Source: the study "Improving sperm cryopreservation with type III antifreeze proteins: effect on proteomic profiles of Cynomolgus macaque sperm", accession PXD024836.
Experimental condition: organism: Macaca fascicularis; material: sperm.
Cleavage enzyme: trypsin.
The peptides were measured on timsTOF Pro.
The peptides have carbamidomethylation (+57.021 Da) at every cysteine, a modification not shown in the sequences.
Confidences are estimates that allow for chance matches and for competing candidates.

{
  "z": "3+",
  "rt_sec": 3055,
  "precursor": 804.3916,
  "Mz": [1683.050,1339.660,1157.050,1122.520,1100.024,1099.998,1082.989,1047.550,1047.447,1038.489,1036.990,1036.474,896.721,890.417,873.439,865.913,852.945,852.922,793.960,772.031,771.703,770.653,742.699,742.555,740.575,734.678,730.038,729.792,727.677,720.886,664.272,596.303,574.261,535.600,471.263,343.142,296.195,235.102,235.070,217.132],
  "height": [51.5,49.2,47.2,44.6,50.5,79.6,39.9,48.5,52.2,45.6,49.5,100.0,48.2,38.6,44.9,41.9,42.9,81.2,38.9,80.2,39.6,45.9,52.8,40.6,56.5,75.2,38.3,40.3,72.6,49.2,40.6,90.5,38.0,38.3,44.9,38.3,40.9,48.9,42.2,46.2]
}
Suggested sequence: VLQEYEMEVVPNKDFLNDTK
Assignment confidence: 0.60
Fragment annotation: 596.303 is y10(2+); 1100.024 is y18(2+)